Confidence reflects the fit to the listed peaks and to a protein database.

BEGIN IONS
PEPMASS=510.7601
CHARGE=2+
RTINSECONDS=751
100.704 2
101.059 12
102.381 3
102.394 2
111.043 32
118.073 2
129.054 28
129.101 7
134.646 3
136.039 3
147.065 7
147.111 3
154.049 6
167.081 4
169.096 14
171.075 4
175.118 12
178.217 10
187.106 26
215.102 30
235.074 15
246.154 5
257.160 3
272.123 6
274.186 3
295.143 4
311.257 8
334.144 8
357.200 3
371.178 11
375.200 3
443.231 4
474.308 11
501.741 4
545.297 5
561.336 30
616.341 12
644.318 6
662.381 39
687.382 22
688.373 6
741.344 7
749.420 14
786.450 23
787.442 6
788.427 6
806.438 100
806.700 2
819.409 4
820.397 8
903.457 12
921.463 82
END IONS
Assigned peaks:
175.12: y1
375.20: y3
545.30: y5
616.34: y6
687.38: y7
786.45: y8
235.07: b2
334.14: b3
171.08: b2-CH4SO
Potential peptides:
  SM[+15.9949]VAAGLAER - 0.90
Modified residues: oxidation on M2 | Molecular formula: C41H73N13O15S | Theoretical neutral mass: 1019.5070 Da | Matched intensity: 15% | Bond coverage: 6 of 9 | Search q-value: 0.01 | Neutral mass: 1019.506 Da | Residues whose order the peaks leave open: S1-M2, G6-L7, A8-E9

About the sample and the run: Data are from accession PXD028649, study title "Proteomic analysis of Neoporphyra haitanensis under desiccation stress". Organism of origin: Pyropia haitanensis. The sample: material: thalli; treatment: desiccation to 5% relative water content. The digest was prepared with trypsin. Recorded with HCD fragmentation (instrument: Orbitrap Fusion Lumos).